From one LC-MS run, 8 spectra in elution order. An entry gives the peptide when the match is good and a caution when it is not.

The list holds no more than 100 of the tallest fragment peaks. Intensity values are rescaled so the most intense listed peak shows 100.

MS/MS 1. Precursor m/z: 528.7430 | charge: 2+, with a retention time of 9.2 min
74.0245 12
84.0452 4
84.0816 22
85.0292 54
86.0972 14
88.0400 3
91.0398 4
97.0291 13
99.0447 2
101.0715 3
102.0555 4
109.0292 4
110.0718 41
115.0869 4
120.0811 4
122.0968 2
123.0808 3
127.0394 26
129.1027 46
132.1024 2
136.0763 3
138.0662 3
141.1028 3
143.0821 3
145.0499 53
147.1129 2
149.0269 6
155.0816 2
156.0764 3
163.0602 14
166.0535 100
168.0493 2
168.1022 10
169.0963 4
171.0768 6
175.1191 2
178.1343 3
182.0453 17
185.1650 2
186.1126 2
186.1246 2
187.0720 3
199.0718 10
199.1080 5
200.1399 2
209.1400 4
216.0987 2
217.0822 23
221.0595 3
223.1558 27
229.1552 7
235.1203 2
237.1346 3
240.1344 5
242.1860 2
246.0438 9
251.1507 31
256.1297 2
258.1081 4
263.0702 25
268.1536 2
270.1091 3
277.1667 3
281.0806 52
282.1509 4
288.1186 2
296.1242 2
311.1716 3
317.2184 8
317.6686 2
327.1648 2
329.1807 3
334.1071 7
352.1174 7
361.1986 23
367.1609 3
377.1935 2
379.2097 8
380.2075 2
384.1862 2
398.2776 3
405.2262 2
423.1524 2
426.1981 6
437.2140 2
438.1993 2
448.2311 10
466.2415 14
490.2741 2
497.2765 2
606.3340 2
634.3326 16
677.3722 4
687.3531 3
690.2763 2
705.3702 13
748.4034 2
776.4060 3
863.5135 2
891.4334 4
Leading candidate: HIQSPAAADM(+15.99)
Probability correct: 99%
Alternatives: none close
Calculated mass: 1055.4706 Da
Precursor mass error: +0.8 ppm
Bond coverage: 8 of 9
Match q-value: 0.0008
Identified fragments: 84.0452: immonium Q-17, 86.0972: immonium L/I, 88.0400: immonium D, 101.0715: immonium Q, 102.0555: y1-64, 110.0718: immonium H, 115.0869: internal-AA-28, 141.1028: internal-PA-28, 143.0821: internal-AA, 166.0535: y1, 169.0963: internal-PA, 187.0720: internal-AD, 216.0987: internal-QS, 217.0822: y2-64, 223.1558: a2, 240.1344: internal-PAA, 251.1507: b2, 256.1297: internal-SPA, 258.1081: internal-AAD, 263.0702: y2-18, 281.0806: y2, 282.1509: b5^2, 288.1186: y3-64, 311.1716: internal-PAAA, 317.6686: b6^2, 327.1648: internal-SPAA, 329.1807: internal-IQS, 334.1071: y3-18, 352.1174: y3, 361.1986: b3-18, 379.2097: b3, 384.1862: internal-QSPA, 423.1524: y4, 426.1981: internal-PAAAD, 437.2140: b9-18^2, 448.2311: b4-18, 466.2415: b4, 606.3340: a6, 634.3326: b6, 677.3722: a7, 687.3531: b7-18, 705.3702: b7, 776.4060: b8, 891.4334: b9

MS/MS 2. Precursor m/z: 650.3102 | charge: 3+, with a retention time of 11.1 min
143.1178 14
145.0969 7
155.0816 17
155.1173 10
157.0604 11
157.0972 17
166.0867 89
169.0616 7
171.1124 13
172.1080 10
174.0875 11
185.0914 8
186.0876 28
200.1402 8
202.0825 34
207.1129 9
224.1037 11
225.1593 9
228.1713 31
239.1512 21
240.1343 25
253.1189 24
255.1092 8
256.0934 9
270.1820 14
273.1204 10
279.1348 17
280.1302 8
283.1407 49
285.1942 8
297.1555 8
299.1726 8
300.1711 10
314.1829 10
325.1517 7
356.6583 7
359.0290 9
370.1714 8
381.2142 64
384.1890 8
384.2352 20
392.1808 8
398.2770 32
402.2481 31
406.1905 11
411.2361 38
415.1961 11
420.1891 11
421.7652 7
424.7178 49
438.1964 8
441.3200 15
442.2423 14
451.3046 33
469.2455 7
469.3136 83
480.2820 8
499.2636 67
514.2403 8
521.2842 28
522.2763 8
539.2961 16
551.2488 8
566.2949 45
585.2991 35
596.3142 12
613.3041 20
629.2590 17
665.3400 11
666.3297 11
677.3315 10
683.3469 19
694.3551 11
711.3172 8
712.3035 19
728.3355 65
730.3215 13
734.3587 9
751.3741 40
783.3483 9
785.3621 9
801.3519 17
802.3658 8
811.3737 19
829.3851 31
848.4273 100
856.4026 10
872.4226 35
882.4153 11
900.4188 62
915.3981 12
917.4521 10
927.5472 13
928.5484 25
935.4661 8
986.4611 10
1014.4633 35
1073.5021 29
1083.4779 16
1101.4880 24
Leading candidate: VGARN(+0.98)NDTANSPGQKQGSF
Probability correct: 90%
Alternatives: VGARNN(+0.98)DTANSPGQKQGSF - 10%
Calculated mass: 1947.9035 Da
Precursor mass error: +2.7 ppm
Bond coverage: 15 of 18
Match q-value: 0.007
Identified fragments, taking the likeliest candidate: 155.0816: internal-PG, 157.0972: b2, 166.0867: y1, 174.0875: internal-NS-28, 185.0914: internal-SP, 186.0876: internal-AN, 200.1402: a3, 202.0825: internal-NS, 253.1189: y2, 255.1092: internal-ANS-18, 273.1204: internal-ANS, 283.1407: internal-PGQ, 314.1829: internal-GQK, 370.1714: internal-ANSP, 384.2352: b4, 406.1905: b8-18^2, 411.2361: internal-PGQK, 415.1961: b8^2, 420.1891: y4-18, 424.7178: y8^2, 438.1964: y4, 442.2423: internal-GQKQ, 499.2636: b5, 539.2961: internal-PGQKQ, 551.2488: b11^2, 566.2949: y5, 596.3142: internal-PGQKQG, 613.3041: b6, 677.3315: y6-17, 694.3551: y6, 711.3172: b7-17, 728.3355: b7, 734.3587: y7-17, 751.3741: y7, 783.3483: y15^2, 811.3737: b8-18, 829.3851: b8, 848.4273: y8, 872.4226: a9, 882.4153: b9-18, 900.4188: b9, 917.4521: y9-18, 935.4661: y9, 986.4611: a10, 1014.4633: b10, 1073.5021: a11, 1083.4779: b11-18, 1101.4880: b11

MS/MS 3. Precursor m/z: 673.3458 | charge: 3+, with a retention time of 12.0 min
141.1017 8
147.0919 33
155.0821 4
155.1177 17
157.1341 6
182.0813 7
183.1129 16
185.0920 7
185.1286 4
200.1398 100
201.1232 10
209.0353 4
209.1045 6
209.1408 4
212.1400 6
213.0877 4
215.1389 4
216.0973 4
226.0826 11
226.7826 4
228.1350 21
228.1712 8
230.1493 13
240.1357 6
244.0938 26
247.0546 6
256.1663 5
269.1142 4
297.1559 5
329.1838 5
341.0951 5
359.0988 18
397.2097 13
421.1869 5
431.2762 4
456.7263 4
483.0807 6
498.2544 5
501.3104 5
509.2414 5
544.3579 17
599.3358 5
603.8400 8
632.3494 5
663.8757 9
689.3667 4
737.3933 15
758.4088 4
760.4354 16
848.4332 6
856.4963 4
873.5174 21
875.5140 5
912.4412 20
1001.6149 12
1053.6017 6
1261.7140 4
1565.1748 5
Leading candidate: NITTDPN(+0.98)AHGKEIKTKSY
Probability correct: 90%
Alternatives: none close
Calculated mass: 2017.0116 Da
Precursor mass error: +1.9 ppm
Bond coverage: 9 of 17
Identified fragments: 182.0813: y1, 200.1398: a2, 228.1350: b2, 269.1142: y2, 329.1838: b3, 397.2097: y3, 421.1869: internal-PN(+0.98)AH, 498.2544: y4, 737.3933: y13^2, 1053.6017: y9, 1261.7140: y11

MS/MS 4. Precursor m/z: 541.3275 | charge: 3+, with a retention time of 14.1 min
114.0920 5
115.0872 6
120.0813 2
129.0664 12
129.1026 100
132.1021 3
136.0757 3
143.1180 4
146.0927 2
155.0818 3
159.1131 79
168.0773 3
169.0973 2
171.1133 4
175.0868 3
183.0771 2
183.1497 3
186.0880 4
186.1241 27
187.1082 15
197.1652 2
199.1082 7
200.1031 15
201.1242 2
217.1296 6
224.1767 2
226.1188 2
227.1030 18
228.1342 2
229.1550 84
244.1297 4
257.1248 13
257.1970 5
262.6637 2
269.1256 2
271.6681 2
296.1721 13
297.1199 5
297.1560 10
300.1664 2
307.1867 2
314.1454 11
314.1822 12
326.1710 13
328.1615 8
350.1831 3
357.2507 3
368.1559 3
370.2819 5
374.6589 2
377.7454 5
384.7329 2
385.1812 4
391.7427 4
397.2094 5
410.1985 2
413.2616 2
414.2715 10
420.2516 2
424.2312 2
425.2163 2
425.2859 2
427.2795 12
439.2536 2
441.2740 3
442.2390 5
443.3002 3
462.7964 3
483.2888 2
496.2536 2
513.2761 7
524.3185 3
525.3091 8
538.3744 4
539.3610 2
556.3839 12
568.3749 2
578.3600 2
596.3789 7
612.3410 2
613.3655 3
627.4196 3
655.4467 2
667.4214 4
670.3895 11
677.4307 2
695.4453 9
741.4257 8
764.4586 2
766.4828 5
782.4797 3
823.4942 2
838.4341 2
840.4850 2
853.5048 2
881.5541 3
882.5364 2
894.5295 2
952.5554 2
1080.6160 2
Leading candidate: SVKKLPEVAGAQGKPL
Probability correct: 99%
Alternatives: none close
Calculated mass: 1620.9563 Da
Precursor mass error: +2.7 ppm
Bond coverage: 12 of 15
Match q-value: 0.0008
Identified fragments: 114.0920: y1-18, 132.1021: y1, 159.1131: a2, 169.0973: b2-18, 187.1082: b2, 200.1031: internal-AGA, 228.1342: internal-VAG, 229.1550: y2, 257.1248: internal-GAQ, 271.6681: y5^2, 307.1867: y6^2, 314.1454: internal-GAQG, 314.1822: internal-QGK, 326.1710: internal-PEV, 328.1615: internal-AGAQ, 357.2507: y3, 370.2819: internal-KKL, 391.7427: b7^2, 397.2094: internal-PEVA, 414.2715: y4, 425.2859: b4-18, 439.2536: internal-LPEV, 441.2740: b8^2, 443.3002: b4, 525.3091: y5-17, 538.3744: b5-18, 539.3610: b5-17, 556.3839: b5, 613.3655: y6, 670.3895: y7, 741.4257: y8, 764.4586: b7-18, 782.4797: b7, 840.4850: y9, 881.5541: b8

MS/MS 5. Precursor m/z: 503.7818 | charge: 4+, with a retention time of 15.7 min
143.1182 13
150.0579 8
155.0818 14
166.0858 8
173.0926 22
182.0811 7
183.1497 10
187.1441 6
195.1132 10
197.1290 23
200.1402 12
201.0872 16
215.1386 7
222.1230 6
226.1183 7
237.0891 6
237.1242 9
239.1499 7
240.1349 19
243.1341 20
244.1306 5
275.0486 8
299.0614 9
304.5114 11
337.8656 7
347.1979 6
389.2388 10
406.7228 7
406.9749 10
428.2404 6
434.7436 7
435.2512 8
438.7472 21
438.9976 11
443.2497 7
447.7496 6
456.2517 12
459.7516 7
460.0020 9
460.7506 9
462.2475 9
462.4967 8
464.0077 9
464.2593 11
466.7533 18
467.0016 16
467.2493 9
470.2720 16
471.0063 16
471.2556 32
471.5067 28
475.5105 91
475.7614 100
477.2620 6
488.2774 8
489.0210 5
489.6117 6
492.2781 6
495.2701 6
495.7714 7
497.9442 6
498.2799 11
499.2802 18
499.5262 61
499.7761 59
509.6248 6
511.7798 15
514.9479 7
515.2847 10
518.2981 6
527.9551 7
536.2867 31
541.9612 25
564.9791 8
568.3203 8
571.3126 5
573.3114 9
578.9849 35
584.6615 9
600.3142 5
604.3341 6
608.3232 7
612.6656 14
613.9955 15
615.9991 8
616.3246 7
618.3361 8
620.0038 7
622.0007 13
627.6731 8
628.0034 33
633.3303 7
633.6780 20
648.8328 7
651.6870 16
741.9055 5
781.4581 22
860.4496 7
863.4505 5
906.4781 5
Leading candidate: RLAERERQLAERDKEL
Probability correct: 70%
Alternatives: none close
Identified fragments: 243.1341: y2-18, 304.5114: b7^3, 347.1979: b8^3, 389.2388: y3, 447.7496: b7-17^2, 470.2720: b4, 499.2802: p-18^4, 499.5262: p-17^4, 499.7761: p-17^4 iso1, 511.7798: b8-17^2, 514.9479: y12^3, 515.2847: y12^3 iso1, 541.9612: b13^3, 568.3203: b9-17^2, 584.6615: b14^3, 627.6731: b15^3, 860.4496: y7, 863.4505: y14-17^2

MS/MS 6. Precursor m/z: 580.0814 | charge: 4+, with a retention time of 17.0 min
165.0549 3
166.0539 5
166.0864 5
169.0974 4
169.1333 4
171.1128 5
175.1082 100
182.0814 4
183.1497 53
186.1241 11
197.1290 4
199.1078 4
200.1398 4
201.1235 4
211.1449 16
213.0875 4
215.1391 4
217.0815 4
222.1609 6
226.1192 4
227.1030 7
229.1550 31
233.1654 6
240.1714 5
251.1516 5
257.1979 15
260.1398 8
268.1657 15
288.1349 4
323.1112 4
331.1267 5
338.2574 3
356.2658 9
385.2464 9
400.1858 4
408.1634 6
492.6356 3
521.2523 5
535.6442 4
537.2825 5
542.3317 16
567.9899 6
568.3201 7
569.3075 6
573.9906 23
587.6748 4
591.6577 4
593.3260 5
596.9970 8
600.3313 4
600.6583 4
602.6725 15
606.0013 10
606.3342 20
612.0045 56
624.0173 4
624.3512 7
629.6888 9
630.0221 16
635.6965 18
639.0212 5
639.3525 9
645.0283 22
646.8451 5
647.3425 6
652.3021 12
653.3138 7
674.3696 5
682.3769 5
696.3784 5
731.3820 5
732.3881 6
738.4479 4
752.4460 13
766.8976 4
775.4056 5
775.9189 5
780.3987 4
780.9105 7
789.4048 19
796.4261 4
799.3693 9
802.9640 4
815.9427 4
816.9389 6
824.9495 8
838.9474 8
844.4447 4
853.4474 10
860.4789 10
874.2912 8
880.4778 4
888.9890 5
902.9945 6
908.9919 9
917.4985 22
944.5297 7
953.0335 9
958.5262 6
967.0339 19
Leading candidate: KKVADKQIRIEGHTDNVPIGV
Probability correct: 90%
Alternatives: none close
Calculated mass: 2316.2914 Da
Precursor mass error: +2.2 ppm
Bond coverage: 9 of 20
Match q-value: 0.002
Identified fragments: 175.1082: y2, 240.1714: b2-17, 257.1979: b2, 268.1657: internal-PIG, 331.1267: internal-TDN, 338.2574: b3-18, 356.2658: b3, 385.2464: y4, 535.6442: b14^3, 542.3317: b5, 573.9906: b15^3, 612.0045: b16^3, 645.0283: b17^3, 752.4460: b13^2, 796.4261: y8-18, 802.9640: b14^2, 815.9427: y15-17^2, 860.4789: b15^2, 908.9919: b16-17^2, 917.4985: b16^2, 958.5262: b17-17^2, 967.0339: b17^2

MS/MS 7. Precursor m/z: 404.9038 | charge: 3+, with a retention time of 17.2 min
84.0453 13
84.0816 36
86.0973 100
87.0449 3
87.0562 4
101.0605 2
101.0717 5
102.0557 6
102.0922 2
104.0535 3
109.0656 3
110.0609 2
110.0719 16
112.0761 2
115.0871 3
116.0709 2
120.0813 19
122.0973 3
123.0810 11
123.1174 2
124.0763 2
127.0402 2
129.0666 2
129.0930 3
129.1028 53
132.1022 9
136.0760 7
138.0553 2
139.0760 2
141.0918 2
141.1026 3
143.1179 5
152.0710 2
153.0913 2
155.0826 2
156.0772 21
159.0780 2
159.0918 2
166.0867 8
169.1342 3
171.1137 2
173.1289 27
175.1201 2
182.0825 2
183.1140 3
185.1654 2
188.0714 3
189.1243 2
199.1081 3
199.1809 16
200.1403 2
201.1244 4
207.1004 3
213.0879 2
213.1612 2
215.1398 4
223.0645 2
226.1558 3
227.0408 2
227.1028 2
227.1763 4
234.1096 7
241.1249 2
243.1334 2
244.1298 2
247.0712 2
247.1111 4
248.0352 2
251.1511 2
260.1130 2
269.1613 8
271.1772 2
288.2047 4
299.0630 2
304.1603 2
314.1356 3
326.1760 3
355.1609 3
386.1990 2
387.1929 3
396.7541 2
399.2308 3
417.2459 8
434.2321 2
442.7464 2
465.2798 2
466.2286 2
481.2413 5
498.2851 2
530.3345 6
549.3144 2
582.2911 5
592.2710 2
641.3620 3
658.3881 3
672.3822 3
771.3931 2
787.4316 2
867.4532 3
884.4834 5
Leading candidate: SLKPEQIERL
Probability correct: 99%
Alternatives: none close
Calculated mass: 1211.6874 Da
Precursor mass error: +1.8 ppm
Bond coverage: 8 of 9
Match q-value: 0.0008
Identified fragments: 84.0453: immonium E-18, 84.0816: immonium K-17, 86.0973: immonium L/I, 101.0717: immonium Q, 102.0557: immonium E, 132.1022: y1, 173.1289: a2, 183.1140: b2-18, 201.1244: b2, 271.1772: y2-17, 288.2047: y2, 355.1609: internal-PEQ, 399.2308: p-17^3, 417.2459: y3, 434.2321: y7-17^2, 442.7464: y7^2, 498.2851: y8-17^2, 530.3345: y4, 641.3620: y5-17, 658.3881: y5, 787.4316: y6, 867.4532: y7-17, 884.4834: y7

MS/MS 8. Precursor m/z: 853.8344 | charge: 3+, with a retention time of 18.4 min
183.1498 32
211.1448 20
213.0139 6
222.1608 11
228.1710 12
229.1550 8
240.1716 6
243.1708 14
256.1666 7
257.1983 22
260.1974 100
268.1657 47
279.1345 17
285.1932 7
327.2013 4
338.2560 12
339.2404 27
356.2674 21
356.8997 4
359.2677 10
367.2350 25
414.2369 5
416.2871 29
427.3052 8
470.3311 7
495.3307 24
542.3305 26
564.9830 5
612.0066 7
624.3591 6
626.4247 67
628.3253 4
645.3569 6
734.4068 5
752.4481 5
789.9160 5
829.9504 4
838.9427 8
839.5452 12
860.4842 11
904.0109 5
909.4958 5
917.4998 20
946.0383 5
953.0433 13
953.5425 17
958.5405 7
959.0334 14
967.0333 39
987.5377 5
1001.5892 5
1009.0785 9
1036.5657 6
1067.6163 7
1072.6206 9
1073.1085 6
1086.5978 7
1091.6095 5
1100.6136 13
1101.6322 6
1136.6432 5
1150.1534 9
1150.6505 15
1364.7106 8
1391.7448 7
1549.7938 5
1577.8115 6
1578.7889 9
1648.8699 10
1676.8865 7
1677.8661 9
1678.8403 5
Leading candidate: KKVADKQIRIEGHTDNVPIGVKL picked at isotope +1
Probability correct: 99%
Alternatives: none close
Calculated mass: 2557.4704 Da
Bond coverage: 11 of 22
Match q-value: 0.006
Identified fragments: 183.1498: internal-PI-28, 211.1448: internal-PI, 228.1710: internal-KV, 240.1716: b2-17, 243.1708: y2-17, 257.1983: b2, 260.1974: y2, 268.1657: internal-PIG, 285.1932: internal-GVK, 327.2013: b6-17^2, 338.2560: b3-18, 339.2404: b3-17, 356.2674: b3, 359.2677: y3, 367.2350: internal-VPIG, 414.2369: internal-KVAD, 416.2871: y4, 427.3052: b4, 495.3307: internal-PIGVK, 542.3305: b5, 626.4247: y6, 752.4481: b13^2, 839.5452: y8, 860.4842: b15^2, 917.4998: b16^2, 967.0333: b17^2, 1009.0785: y18^2, 1091.6095: b20-18^2, 1100.6136: b20^2, 1150.1534: b21^2, 1150.6505: b21^2 iso1

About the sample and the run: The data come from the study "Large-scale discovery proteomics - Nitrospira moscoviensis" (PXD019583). The sample comes from Nitrospira moscoviensis. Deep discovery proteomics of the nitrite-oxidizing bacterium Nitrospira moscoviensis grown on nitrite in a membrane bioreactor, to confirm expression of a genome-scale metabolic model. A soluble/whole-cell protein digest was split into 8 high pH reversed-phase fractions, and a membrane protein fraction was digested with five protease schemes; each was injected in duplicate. Sample conditions: strain: M-1; genome: NZ_CP011801.1; material: cells; medium: NOB mineral salts medium with nitrite; setting: membrane bioreactor, steady state; extract: membrane protein fraction (DDM solubilised). Peptides were generated by digestion with chymotrypsin. MS/MS acquired on Q Exactive.